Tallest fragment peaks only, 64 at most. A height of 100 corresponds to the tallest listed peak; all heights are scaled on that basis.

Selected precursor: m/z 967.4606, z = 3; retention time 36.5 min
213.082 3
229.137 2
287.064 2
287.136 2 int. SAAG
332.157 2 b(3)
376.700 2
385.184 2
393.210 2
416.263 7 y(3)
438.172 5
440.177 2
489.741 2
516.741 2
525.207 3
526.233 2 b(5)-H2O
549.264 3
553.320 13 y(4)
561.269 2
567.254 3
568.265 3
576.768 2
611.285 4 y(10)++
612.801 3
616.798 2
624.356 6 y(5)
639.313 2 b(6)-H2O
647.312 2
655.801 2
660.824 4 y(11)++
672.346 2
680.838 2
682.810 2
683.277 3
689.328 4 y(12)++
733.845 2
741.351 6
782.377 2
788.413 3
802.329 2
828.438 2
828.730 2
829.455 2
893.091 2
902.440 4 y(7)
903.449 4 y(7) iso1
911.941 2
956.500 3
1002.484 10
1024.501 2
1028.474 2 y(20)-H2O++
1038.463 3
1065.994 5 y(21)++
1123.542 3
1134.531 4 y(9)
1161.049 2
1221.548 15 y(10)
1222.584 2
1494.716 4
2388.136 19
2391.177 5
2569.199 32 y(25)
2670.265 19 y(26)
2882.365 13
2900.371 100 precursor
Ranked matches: {"VMTPDLIGHDGASSAAGVSMTDYAHQIR": "90%"}
Formula: C122H194N36O42S2
Monoisotopic mass: 2899.3593 Da
Intensity explained: 61%
Protein: Esterase lipase family protein (CCNA_03555, A0A0H3CDN8)
Organism: Caulobacter vibrioides
Observed mass: 2899.360 Da

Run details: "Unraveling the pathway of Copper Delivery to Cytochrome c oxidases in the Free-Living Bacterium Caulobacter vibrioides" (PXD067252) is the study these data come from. The specimen is from Caulobacter vibrioides NA1000. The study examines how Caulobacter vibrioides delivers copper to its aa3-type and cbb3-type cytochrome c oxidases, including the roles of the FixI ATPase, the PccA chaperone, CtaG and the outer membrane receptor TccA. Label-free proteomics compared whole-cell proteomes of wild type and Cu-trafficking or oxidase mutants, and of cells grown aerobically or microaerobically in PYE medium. Protease used: trypsin. The mass spectrometer was timsTOF Pro.